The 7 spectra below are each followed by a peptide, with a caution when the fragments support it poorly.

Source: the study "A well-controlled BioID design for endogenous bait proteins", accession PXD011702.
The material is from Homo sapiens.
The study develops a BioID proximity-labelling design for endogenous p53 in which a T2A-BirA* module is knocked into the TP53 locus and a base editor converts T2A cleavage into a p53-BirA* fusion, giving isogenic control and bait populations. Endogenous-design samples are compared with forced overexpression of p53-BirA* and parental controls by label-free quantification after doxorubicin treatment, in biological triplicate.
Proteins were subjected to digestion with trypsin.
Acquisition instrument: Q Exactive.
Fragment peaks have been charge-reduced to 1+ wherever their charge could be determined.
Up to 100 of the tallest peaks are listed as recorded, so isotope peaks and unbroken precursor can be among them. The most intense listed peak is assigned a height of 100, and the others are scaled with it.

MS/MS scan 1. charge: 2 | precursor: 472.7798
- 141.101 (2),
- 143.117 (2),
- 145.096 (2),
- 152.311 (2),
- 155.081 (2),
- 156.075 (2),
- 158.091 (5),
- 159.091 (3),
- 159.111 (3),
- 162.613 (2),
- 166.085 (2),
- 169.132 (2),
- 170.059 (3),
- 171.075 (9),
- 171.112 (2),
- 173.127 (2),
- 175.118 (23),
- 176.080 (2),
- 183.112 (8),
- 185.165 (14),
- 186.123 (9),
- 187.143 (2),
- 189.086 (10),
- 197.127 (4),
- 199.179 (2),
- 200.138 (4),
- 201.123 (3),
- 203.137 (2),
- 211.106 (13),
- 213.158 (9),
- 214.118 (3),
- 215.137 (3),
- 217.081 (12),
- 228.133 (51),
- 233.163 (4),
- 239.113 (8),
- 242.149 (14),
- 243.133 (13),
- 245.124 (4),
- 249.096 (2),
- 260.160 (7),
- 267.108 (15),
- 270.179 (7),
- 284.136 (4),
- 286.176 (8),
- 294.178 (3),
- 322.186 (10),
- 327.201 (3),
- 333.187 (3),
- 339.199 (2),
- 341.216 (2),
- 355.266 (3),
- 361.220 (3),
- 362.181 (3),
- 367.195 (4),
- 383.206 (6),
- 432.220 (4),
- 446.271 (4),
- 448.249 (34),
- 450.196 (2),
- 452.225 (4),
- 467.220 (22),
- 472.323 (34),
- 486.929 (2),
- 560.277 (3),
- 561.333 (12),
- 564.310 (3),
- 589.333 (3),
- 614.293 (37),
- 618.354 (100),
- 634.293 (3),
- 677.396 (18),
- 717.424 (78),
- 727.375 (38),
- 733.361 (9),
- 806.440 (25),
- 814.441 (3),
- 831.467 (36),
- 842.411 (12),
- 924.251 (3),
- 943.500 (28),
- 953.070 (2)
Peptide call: INVGLSVSR [99%]
Modified residues: none | Share of listed intensity explained: 47% | Organism: Homo sapiens
Annotated peaks: int. GL-CO 143.117 | y1-NH3+ 158.091 | int. GL 171.112 | int. LS-CO 173.127 | y1+ 175.118 | int. LS-H2O 183.112 | int. NV-CO 186.123 | a2+ 200.138 | int. LS 201.123 | b2-NH3+ 211.106 | int. NV 214.118 | b2+ 228.133 | y2-NH3+ 245.124 | int. VGL 270.179 | b3+ 327.201 | y3+ 361.220 | b4-NH3+ 367.195 | y4+ 448.249 | y5+ 561.333 | y6+ 618.354 | y7+ 717.424 | y8-NH3+ 814.441 | y8+ 831.467

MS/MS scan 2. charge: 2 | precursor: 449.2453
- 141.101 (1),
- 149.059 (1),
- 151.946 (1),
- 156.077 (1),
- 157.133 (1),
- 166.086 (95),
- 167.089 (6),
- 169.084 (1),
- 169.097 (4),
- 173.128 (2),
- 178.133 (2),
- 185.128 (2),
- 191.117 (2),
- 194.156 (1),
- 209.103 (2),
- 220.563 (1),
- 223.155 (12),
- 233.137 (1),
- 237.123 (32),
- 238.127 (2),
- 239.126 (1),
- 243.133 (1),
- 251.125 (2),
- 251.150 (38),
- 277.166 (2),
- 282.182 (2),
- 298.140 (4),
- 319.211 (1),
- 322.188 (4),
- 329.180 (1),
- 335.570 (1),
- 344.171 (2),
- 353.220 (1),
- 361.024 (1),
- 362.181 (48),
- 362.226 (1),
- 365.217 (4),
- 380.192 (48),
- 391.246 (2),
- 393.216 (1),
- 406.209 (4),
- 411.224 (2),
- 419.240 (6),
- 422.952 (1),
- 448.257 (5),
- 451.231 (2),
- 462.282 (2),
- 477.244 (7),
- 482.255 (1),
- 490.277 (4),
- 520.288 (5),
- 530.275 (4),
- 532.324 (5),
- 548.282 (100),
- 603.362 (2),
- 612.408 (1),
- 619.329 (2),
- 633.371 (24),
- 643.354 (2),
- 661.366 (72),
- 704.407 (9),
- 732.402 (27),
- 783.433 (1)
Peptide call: HLEPALAF [99%]
Modified residues: none | Share of listed intensity explained: 88%
Annotated peaks: int. PA-CO 141.101 | int. AL-CO 157.133 | y1+ 166.086 | y1+ 13C 167.089 | int. PA 169.097 | int. AL 185.128 | a2+ 223.155 | b2-H2O+ 233.137 | y2+ 237.123 | y2+ 13C 238.127 | b4++ 239.126 | int. LE 243.133 | b2+ 251.150 | int. PAL 282.182 | int. EPA 298.140 | int. PALA 353.220 | b3-H2O+ 362.181 | b3+ 380.192 | int. LEPA 411.224 | b4+ 477.244 | a5+ 520.288 | b5-H2O+ 530.275 | b5+ 548.282 | a6+ 633.371 | b6-H2O+ 643.354 | b6+ 661.366 | a7+ 704.407 | b7+ 732.402

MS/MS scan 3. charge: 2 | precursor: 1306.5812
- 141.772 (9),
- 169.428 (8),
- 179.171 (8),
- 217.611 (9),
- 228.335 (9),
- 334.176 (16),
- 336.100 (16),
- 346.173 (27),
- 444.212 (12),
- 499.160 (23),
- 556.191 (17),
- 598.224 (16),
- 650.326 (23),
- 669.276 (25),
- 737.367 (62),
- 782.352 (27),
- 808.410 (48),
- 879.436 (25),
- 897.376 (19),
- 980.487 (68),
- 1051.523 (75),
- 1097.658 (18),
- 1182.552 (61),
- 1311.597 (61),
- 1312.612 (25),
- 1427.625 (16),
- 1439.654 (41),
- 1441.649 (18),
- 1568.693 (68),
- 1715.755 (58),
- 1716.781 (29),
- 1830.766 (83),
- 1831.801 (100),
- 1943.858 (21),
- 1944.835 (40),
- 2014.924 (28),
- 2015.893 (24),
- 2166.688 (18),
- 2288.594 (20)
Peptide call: LC[+119.0041]YVALDFEQEMATAASSSSLEK [40%]
Annotated peaks: int. YVA 334.176 | b2+ 336.100 | b3+ 499.160 | b4+ 598.224 | y6+ 650.326 | b5+ 669.276 | y7+ 737.367 | b6+ 782.352 | y8+ 808.410 | y9+ 879.436 | b7+ 897.376 | y10+ 980.487 | y11+ 1051.523 | y12+ 1182.552 | y13+ 1311.597 | y14+ 1439.654 | y15+ 1568.693 | y16+ 1715.755 | y17+ 1830.766 | y18+ 1943.858 | b17-H2O+ 1944.835 | y19+ 2014.924

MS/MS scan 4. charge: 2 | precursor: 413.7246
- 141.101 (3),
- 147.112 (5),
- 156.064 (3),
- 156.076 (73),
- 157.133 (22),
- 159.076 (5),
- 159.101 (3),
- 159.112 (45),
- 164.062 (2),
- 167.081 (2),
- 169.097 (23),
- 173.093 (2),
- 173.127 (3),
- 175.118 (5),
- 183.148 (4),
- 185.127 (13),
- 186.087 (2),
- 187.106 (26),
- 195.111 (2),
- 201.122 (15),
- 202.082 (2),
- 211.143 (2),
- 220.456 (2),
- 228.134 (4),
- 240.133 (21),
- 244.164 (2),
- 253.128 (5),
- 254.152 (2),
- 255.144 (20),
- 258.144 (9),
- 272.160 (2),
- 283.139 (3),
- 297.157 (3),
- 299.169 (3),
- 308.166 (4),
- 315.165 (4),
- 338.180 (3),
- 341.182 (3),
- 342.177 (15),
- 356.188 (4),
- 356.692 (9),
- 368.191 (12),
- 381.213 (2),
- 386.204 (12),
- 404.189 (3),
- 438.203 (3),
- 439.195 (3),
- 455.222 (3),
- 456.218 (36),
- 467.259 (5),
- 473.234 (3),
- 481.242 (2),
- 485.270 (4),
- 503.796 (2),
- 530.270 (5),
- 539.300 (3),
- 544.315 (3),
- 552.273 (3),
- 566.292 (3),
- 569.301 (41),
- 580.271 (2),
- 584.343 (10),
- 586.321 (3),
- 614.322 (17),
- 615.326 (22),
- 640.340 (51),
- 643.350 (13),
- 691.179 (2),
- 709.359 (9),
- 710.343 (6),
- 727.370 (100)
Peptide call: VSALNSVH [99%]
Modified residues: none | Share of listed intensity explained: 74% | Organism: Homo sapiens
Annotated peaks: y1+ 156.076 | int. AL-CO 157.133 | int. SA 159.076 | a2+ 159.112 | b2-H2O+ 169.097 | int. AL 185.127 | b2+ 187.106 | int. NS 202.082 | int. LN 228.134 | b3-H2O+ 240.133 | y2+ 255.144 | b3+ 258.144 | int. SAL 272.160 | int. LNS-H2O 297.157 | int. ALN 299.169 | int. LNS 315.165 | y3+ 342.177 | int. SALN 386.204 | y4-H2O+ 438.203 | y4-NH3+ 439.195 | y4+ 456.218 | b5-H2O+ 467.259 | b5+ 485.270 | y5-NH3+ 552.273 | y5+ 569.301 | y6+ 640.340 | y7-H2O+ 709.359 | y7-NH3+ 710.343 | y7+ 727.370

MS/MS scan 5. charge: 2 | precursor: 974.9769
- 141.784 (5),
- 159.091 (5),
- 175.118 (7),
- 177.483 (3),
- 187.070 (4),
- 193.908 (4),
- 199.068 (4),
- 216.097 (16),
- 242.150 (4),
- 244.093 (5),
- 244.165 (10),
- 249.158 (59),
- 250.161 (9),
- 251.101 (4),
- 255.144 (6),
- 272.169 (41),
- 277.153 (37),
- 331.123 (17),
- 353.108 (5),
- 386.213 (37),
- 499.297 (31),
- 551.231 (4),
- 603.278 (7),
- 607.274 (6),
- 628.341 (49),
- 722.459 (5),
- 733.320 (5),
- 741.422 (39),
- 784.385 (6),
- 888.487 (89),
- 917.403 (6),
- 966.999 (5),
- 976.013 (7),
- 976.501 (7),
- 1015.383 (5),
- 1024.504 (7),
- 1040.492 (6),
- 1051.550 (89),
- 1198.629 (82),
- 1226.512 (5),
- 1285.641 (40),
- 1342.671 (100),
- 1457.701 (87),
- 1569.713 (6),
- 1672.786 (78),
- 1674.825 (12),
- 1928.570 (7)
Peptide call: LYSQDGSFYFLELNPR [99%]
Modified residues: none | Share of listed intensity explained: 88% | Organism: Homo sapiens
Annotated peaks: y1+ 175.118 | int. SQ 216.097 | int. QD 244.093 | a2+ 249.158 | a2+ 13C 250.161 | int. YS 251.101 | y2-NH3+ 255.144 | y2+ 272.169 | b2+ 277.153 | int. SQD 331.123 | y3+ 386.213 | y4+ 499.297 | b5+ 607.274 | y5+ 628.341 | b7-H2O+ 733.320 | y6+ 741.422 | y13-H2O++ 784.385 | y7+ 888.487 | y8+ 1051.550 | y9+ 1198.629 | y10+ 1285.641 | y11+ 1342.671 | y12+ 1457.701 | y14+ 1672.786

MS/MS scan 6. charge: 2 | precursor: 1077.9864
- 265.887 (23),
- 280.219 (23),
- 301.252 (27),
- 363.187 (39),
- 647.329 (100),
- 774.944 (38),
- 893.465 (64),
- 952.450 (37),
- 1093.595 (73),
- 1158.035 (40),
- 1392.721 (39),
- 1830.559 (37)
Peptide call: ENDENCGPTTTVFVGNISEK isolated at M+1 [90%]
Modified residues: none | Share of listed intensity explained: 58% | Organism: Homo sapiens
Annotated peaks: y3+ 363.187 | y6+ 647.329 | y8+ 893.465 | y10+ 1093.595 | y13+ 1392.721

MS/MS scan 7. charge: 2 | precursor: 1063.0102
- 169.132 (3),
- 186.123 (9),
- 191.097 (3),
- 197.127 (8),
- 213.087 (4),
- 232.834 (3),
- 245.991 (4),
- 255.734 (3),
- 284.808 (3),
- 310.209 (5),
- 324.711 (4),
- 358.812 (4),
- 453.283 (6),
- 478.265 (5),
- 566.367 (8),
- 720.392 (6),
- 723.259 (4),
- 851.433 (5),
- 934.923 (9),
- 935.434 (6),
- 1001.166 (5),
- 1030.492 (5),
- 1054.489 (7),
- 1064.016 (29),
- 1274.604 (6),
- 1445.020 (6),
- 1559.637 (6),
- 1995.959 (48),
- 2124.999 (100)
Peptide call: AGKPVIC[Glutathione]ATQMLESMIK [35%]
Annotated peaks: int. PVI 310.209 | b5+ 453.283 | y4+ 478.265 | b6+ 566.367 | y6+ 720.392 | y7+ 851.433 | y14++ 934.923 | parent-NH3++ 1054.489 | b10+ 1274.604 | y11+ 1559.637 | parent+ 2124.999